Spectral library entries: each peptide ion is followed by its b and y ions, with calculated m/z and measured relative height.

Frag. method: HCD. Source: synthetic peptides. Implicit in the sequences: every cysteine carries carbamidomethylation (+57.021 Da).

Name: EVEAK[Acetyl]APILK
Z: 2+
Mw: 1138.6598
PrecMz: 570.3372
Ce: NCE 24
peakList:
- [147.113, 20, "y1"]
- [229.118, 25, "b2"]
- [260.197, 29, "y2"]
- [356.242, 7, "y6^2"]
- [358.161, 11, "b3"]
- [373.281, 3, "y3"]
- [391.760, 24, "y7^2"]
- [429.198, 6, "b4"]
- [456.282, 25, "y8^2"]
- [470.334, 67, "y4"]
- [505.816, 6, "y9^2"]
- [541.371, 100, "y5"]
- [599.304, 7, "b5"]
- [670.341, 7, "b6"]
- [711.476, 48, "y6"]
- [782.513, 53, "y7"]
- [880.477, 3, "b8"]
- [911.556, 67, "y8"]
- [993.562, 4, "b9"]

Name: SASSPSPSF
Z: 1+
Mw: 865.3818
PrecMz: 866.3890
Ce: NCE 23
peakList:
- [333.140, 4, "b4"]
- [350.171, 37, "y3"]
- [430.193, 3, "b5"]
- [437.203, 2, "y4"]
- [517.225, 34, "b6"]
- [534.256, 100, "y5"]
- [614.278, 2, "b7"]
- [621.288, 20, "y6"]
- [701.310, 13, "b8"]
- [708.320, 16, "y7"]

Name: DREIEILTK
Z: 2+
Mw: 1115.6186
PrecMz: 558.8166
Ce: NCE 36
peakList:
- [147.113, 35, "y1"]
- [248.160, 54, "y2"]
- [272.135, 3, "b2"]
- [322.156, 3, "b5^2"]
- [361.245, 8, "y3"]
- [378.698, 1, "b6^2"]
- [401.178, 5, "b3"]
- [474.329, 5, "y4"]
- [485.764, 3, "b8^2"]
- [501.303, 12, "y8^2"]
- [514.262, 9, "b4"]
- [603.371, 2, "y5"]
- [643.305, 100, "b5"]
- [716.455, 2, "y6"]
- [756.389, 86, "b6"]
- [845.498, 2, "y7"]
- [869.473, 50, "b7"]
- [970.520, 11, "b8"]

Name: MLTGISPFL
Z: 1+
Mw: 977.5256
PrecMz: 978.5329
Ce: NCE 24
peakList:
- [245.132, 6, "b2"]
- [279.170, 6, "y2"]
- [346.180, 3, "b3"]
- [376.223, 61, "y3"]
- [403.201, 12, "b4"]
- [463.255, 100, "y4"]
- [516.285, 27, "b5"]
- [576.339, 2, "y5"]
- [603.317, 89, "b6"]
- [633.361, 8, "y6"]
- [700.370, 7, "b7"]
- [734.408, 30, "y7"]
- [847.438, 24, "b8"]

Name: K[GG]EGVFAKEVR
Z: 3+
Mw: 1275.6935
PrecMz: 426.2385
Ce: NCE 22
peakList:
- [175.119, 4, "y1"]
- [266.166, 12, "y4^2"]
- [274.187, 31, "y2"]
- [301.685, 13, "y5^2"]
- [372.188, 14, "b2"]
- [375.219, 19, "y6^2"]
- [403.230, 30, "y3"]
- [429.209, 3, "b3"]
- [453.264, 100, "y8^2"]
- [502.264, 15, "b8^2"]
- [517.785, 48, "y9^2"]
- [528.278, 13, "b4"]
- [531.325, 24, "y4"]
- [602.362, 17, "y5"]
- [675.346, 11, "b5"]
- [746.383, 14, "b6"]
- [749.430, 10, "y6"]
- [905.520, 5, "y8"]

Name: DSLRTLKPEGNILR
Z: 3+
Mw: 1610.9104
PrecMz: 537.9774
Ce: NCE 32
peakList:
- [175.119, 13, "y1"]
- [203.066, 3, "b2"]
- [288.203, 4, "y2"]
- [399.727, 100, "y7^2"]
- [401.287, 4, "y3"]
- [407.743, 1, "b7^2"]
- [456.269, 8, "b8^2"]
- [463.775, 7, "y8^2"]
- [472.251, 6, "b4"]
- [515.330, 4, "y4"]
- [520.790, 5, "b9^2"]
- [549.301, 1, "b10^2"]
- [570.840, 2, "y10^2"]
- [572.352, 41, "y5"]
- [573.299, 5, "b5"]
- [606.323, 2, "b11^2"]
- [662.865, 2, "b12^2"]
- [686.383, 28, "b6"]
- [701.394, 25, "y6"]
- [705.433, 3, "y12^2"]
- [798.447, 49, "y7"]
- [814.478, 41, "b7"]
- [926.542, 2, "y8"]

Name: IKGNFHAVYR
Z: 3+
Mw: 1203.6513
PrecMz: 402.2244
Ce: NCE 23
peakList:
- [175.119, 1, "y1"]
- [242.186, 3, "b2"]
- [323.177, 5, "y5^2"]
- [338.182, 2, "y2"]
- [349.193, 6, "b6^2"]
- [384.711, 2, "b7^2"]
- [396.711, 4, "y6^2"]
- [437.251, 6, "y3"]
- [453.733, 2, "y7^2"]
- [482.243, 100, "y8^2"]
- [508.288, 17, "y4"]
- [546.291, 87, "y9^2"]
- [645.347, 4, "y5"]
- [792.415, 1, "y6"]
- [963.480, 1, "y8"]